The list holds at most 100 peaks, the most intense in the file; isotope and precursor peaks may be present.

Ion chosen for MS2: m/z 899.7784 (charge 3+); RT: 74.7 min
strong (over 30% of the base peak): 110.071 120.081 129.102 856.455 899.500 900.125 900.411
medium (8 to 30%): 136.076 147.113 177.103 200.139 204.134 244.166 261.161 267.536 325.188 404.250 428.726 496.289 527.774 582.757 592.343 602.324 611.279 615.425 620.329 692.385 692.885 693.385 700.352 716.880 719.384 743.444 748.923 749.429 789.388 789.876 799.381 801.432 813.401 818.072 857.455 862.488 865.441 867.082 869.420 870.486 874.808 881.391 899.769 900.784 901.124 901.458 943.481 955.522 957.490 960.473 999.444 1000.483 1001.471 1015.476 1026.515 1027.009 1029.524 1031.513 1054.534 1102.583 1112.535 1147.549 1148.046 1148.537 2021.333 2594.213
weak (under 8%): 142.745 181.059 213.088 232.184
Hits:
- VFGVC(cam)HIFASFNDTFVHVTDLSGK (near certain, 99%)
Modified residues: carbamidomethylation on C5
Theoretical neutral mass: 2696.3057 Da
Explained intensity: 32%
Cleavages seen: 12 of 23
Taxon: Homo sapiens
Peak assignments:
147.113  y(1)
204.134  y(2)
404.250  y(4)
620.329  y(6)
719.384  y(7)
856.455  y(8)
428.726  y(8)²⁺
955.522  y(9)
1102.583  y(10)
602.324  y(11)²⁺
869.420  y(16)²⁺
813.401  b(7)
960.473  b(8)
1031.513  b(9)
1147.549  b(20)²⁺
129.102  y(1)-H2O
110.071  immonium H
120.081  immonium F
857.455  y(8)+i
1148.046  b(20)²⁺+i

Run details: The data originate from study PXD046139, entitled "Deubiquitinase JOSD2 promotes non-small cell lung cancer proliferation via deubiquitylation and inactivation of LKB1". Sample species: Homo sapiens. Sample conditions: material: cell lysate affinity pull-down. The peptides result from digestion with trypsin. Peptides were fragmented with HCD and the spectra were recorded on Q Exactive Plus.